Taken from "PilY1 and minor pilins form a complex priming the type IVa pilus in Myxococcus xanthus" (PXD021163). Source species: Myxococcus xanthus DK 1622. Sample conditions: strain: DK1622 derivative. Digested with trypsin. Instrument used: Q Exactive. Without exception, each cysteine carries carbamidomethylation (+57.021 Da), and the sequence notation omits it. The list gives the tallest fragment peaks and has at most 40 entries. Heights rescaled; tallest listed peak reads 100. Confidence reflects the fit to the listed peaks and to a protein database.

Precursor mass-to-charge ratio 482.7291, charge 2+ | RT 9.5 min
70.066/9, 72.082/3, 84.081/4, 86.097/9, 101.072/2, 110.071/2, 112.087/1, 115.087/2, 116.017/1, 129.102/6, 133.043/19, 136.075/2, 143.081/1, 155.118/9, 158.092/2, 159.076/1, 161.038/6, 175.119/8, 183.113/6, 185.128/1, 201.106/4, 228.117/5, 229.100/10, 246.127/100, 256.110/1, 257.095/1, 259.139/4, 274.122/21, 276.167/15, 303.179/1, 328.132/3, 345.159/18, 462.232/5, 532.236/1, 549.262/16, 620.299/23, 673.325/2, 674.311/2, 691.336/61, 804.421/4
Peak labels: [(175.12, "y1"), (276.17, "y2"), (462.23, "y4"), (549.26, "y5"), (620.30, "y6"), (691.34, "y7"), (804.42, "y8"), (274.12, "b2"), (345.16, "b3"), (158.09, "y1-NH3"), (259.14, "y2-NH3"), (532.24, "y5-NH3"), (673.33, "y7-H2O"), (674.31, "y7-NH3"), (256.11, "b2-H2O"), (133.04, "a1"), (246.13, "a2"), (115.09, "AA-CO internal"), (143.08, "AA internal"), (159.08, "AS internal"), (185.13, "LA internal"), (86.10, "Imm-L/I"), (112.09, "Imm-R-NH3")]
Suggested sequence: CLAASGETR
Conf.: high
Other contenders: none in contention
Molecular formula: C37H65N13O15S; Theoretical neutral mass: 963.4444 Da; Matched intensity: 81%; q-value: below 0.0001; Protein match: TIGR02265 family protein (MXAN_7352, Q1CVW3); Taxon: Myxococcus xanthus